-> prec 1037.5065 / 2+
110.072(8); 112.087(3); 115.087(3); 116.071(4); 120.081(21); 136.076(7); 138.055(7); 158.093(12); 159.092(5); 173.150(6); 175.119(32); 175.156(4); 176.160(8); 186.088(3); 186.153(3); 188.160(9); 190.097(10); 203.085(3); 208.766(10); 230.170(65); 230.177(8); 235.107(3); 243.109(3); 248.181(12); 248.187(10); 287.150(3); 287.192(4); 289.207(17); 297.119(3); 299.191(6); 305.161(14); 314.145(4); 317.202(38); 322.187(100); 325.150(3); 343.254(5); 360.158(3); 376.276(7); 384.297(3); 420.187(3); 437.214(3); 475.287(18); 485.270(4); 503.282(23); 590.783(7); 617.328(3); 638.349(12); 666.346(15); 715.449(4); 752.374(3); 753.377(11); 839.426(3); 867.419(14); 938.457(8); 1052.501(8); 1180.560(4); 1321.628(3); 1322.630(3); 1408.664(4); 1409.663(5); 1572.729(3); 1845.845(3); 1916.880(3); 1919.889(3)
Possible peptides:
1. [TMT6plex]-SWYSNANQAAAMLDFR - 99%
Formula: C89[13C]4H137N24[15N]O27S; Precursor error: +2.1 ppm; Matched intensity: 74%; Source protein: Hephaestin (HEPH, Q9BQS7); Protein's organism: Homo sapiens; Residues whose order the peaks leave open: A11-L13
Peak labels: [(112.087, "imm R-NH3"), (120.081, "imm F"), (136.076, "imm Y"), (158.093, "y1-NH3"), (159.092, "imm W"), (175.119, "y1"), (186.088, "int. NA"), (203.085, "int. AM"), (230.170, "whole tag"), (243.109, "int. NQ"), (289.207, "a1"), (305.161, "y2-NH3"), (314.145, "int. ANQ"), (317.202, "b1"), (322.187, "y2"), (360.158, "int. MLD"), (420.187, "y3-NH3"), (437.214, "y3"), (475.287, "a2"), (485.270, "b2-H2O"), (503.282, "b2"), (638.349, "a3"), (666.346, "b3"), (752.374, "y6"), (753.377, "b4"), (839.426, "a5"), (867.419, "b5"), (938.457, "b6"), (1052.501, "b7"), (1180.560, "b8"), (1321.628, "y12"), (1322.630, "b10"), (1408.664, "y13"), (1409.663, "y13 iso1")]

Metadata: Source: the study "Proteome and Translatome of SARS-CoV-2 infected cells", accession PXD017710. Sample from Homo sapiens. Experimental condition: run type: fraction series; material: cells; fraction: 6. Protease for the digest: trypsin. Measured on Q Exactive HF (HCD).